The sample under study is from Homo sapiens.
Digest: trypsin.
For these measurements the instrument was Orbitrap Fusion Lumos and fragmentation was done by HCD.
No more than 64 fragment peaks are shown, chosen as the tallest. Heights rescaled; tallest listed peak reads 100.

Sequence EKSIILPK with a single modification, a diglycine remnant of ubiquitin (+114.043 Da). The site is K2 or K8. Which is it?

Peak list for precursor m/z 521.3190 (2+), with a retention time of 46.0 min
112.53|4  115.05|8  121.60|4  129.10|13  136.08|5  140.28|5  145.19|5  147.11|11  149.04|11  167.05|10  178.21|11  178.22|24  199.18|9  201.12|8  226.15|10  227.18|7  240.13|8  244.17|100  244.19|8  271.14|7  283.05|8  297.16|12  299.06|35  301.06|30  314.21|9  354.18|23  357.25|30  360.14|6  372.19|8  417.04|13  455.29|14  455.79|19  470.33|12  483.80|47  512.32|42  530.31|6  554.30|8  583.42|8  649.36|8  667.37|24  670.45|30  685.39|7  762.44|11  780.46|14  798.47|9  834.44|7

For y2 at 244.17, y3 at 357.25 and y6 at 670.45, K2 gives a match and placement on K8 gives none. K2 is the site: EK[GG]SIILPK.

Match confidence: 99%
Annotation:
| m/z | ion |
|---|---|
| 244.17 | y2 |
| 512.32 | precursor-H2O++ |
| 670.45 | y6 |
| 357.25 | y3 |
| 667.37 | b5-H2O |
| 354.18 | b2-H2O |
| 780.46 | b6-H2O |
| 129.10 | y1-H2O |
| 470.33 | y4 |
| 147.11 | y1 |
| 226.15 | y2-H2O |
| 314.21 | internal SII |
| 199.18 | internal II-CO |
| 798.47 | b6 |
| 554.30 | b4-H2O |
| 583.42 | y5 |
| 201.12 | internal SI |
| 372.19 | b2 |
| 227.18 | internal II |
| 685.39 | b5 |